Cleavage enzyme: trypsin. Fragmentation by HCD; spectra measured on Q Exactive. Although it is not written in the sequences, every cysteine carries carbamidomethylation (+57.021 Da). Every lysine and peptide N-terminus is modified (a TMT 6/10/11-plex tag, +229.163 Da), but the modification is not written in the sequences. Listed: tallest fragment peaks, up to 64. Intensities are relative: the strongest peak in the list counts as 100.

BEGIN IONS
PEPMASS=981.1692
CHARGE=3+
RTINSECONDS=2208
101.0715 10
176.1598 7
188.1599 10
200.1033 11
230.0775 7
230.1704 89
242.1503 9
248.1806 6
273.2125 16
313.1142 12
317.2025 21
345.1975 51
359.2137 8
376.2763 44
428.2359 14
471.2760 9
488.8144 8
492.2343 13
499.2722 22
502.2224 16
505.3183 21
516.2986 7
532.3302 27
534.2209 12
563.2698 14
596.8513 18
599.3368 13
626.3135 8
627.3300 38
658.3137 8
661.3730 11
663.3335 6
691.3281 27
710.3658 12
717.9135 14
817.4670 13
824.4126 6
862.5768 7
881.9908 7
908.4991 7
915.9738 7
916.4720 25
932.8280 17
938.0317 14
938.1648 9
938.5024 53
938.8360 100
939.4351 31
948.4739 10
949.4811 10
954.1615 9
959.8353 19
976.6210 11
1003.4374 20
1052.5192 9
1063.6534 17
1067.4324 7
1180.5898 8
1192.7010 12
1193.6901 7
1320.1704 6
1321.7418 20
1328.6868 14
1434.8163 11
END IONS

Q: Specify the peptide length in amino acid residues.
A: 19 residues in total.

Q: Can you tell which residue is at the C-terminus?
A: Lysine, symbol K.

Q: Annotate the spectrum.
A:
230.1704,cleaved tag
345.1975,b1
376.2763,y1
627.3300,b4-CH4SO
691.3281,b4
532.3302,y5++
499.2722,b3-CH4SO
505.3183,y2
317.2025,a1
1003.4374,b7-CH4SO
1321.7418,y7
959.8353,precursor-CH4SO+++
596.8513,y6++
1063.6534,y5
717.9135,y8++
563.2698,b3
938.0317,y12++
428.2359,b2-CH4SO
817.4670,y10++
492.2343,b2
1192.7010,y6
1434.8163,y8
661.3730,y7++
976.6210,y4
101.0715,immonium Q
488.8144,y4++
862.5768,y3
1067.4324,b7
663.3335,a4

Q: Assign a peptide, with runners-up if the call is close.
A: DM[Oxidation]AQM[Oxidation]NDLQAQIEESNKEK, high